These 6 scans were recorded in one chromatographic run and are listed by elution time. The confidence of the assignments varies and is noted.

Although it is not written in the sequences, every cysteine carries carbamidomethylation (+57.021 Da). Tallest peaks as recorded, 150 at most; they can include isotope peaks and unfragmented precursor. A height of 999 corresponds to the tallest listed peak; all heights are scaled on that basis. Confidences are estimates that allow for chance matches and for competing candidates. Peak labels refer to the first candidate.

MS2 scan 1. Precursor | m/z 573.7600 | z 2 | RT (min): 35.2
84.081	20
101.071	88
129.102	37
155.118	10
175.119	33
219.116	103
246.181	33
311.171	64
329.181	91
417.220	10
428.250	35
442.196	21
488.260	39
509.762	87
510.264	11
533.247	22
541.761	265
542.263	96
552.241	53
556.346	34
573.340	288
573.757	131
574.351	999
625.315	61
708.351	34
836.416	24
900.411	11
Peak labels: 101.07 Imm-Q, 175.12 y1, 219.12 a2, 311.17 b3-CH4SO, 417.22 y3, 442.20 y7-NH3^2, 488.26 y4, 541.76 p-CH4SO^2, 542.26 p-CH4SO^2 13C, 573.76 p^2, 625.32 y5, 708.35 y6-CH4SO, 836.42 y7-CH4SO, 900.41 y7
Likeliest peptide: M(+15.99)VQM(+15.99)HANQR 99%
Mods: oxidation on M1 and oxidation on M4 | Share of listed intensity explained: 36%

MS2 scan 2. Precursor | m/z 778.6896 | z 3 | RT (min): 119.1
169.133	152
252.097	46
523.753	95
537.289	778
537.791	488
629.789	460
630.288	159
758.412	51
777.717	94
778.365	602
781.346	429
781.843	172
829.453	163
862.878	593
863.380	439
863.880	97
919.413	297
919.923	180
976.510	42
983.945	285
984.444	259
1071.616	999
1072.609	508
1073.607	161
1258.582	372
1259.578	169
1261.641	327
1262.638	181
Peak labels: 252.10 b3-NH3, 523.75 y8^2, 629.79 y10^2, 630.29 y10^2 13C, 781.35 y13^2, 781.84 y13^2 13C, 862.88 y14^2, 863.38 y14^2 13C, 863.88 y14^2 13C2, 919.41 y15^2, 919.92 y15^2 13C, 983.95 y16^2, 984.44 y16^2 13C, 1258.58 y10, 1259.58 y10 13C
Likeliest peptide: NGPVELYSSEPDGQWEKNER 90%
Mods: none | Share of listed intensity explained: 47%

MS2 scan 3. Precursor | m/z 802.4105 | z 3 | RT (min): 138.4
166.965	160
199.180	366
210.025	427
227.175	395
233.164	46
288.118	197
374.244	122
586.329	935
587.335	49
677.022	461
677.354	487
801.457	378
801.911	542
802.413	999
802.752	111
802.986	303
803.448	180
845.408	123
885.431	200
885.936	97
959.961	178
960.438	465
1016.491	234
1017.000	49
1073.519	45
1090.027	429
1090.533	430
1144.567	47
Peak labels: 199.18 a2, 227.18 b2, 374.24 b3, 586.33 y5, 587.34 y5 13C, 802.41 p^3, 802.75 p^3 13C, 845.41 y8, 959.96 y18^2, 960.44 y9, 1016.49 y19^2, 1017.00 y19^2 13C, 1073.52 y10, 1090.03 y20^2, 1090.53 y20^2 13C, 1144.57 y11
Likeliest peptide: LLFINTEHHGVALDGSDPQSVR 90%
Mods: none | Share of listed intensity explained: 59%

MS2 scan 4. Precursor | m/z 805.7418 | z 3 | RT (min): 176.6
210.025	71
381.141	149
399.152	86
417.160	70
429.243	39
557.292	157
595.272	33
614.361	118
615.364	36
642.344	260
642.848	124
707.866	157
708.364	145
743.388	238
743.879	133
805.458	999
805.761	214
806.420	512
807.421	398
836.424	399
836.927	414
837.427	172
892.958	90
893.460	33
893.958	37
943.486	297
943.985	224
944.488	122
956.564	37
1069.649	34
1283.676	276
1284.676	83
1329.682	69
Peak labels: 399.15 b4-H2O, 417.16 b4, 429.24 y4, 642.34 y11^2, 642.85 y11^2 13C, 707.87 y12^2, 708.36 y12^2 13C, 743.39 y13^2, 836.42 y14^2, 836.93 y14^2 13C, 837.43 y14^2 13C2, 892.96 y15^2, 893.46 y15^2 13C, 893.96 y15^2 13C2, 943.49 y16^2, 943.99 y16^2 13C, 944.49 y16^2 13C2, 1283.68 y11, 1284.68 y11 13C
Likeliest peptide: EGTEITLWAMPVQRPYNPNAK 80% or EGTELTLWAMPVQRPYNPNAK 10%
These differ only by I and L, which have the same mass.

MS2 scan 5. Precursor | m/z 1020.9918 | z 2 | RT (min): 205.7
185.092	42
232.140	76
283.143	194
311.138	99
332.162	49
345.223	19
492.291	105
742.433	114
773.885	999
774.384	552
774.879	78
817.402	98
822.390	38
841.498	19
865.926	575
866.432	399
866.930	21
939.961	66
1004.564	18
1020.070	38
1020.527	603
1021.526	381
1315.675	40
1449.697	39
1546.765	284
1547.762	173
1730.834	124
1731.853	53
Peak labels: 185.09 PS internal, 232.14 y2, 283.14 a2, 311.14 b2, 332.16 FPS internal, 345.22 y3, 492.29 y4, 742.43 y6, 773.89 y14^2, 774.38 y14^2 13C, 774.88 y14^2 13C2, 817.40 y15^2, 841.50 y7, 865.93 y16^2, 866.43 y16^2 13C, 866.93 y16^2 13C2, 1004.56 y8, 1449.70 y13, 1546.77 y14, 1547.76 y14 13C, 1730.83 y16
Likeliest peptide: YFPSPGGSDEYVHLFLGR 99%
Mods: none | Share of listed intensity explained: 77%

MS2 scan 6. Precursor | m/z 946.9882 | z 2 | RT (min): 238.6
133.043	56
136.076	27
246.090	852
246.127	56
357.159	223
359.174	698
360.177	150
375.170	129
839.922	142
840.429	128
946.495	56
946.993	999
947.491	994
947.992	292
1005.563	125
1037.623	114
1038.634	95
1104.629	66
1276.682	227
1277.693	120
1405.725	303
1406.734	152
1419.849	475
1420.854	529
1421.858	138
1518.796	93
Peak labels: 133.04 Imm-C(cam), 357.16 b3-H2O, 375.17 b3, 839.92 y14^2, 840.43 y14^2 13C, 946.99 p^2, 947.49 p^2 13C, 947.99 p^2 13C2, 1005.56 y8, 1104.63 y9, 1276.68 y11, 1277.69 y11 13C, 1405.73 y12, 1406.73 y12 13C, 1518.80 y13
Likeliest peptide: LTCIEGDVFEALRELK 90%
Mods: only the fixed ones | Share of listed intensity explained: 56%

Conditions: Derived from Pseudomonas putida KT2440. Conditions of this sample: strain: PaW85 (KT2440 isogenic); material: whole cells; genotype: wild type; medium: M9 glucose + casamino acids; time: mid-log phase. Protease: trypsin. Acquisition was done on LTQ Orbitrap XL.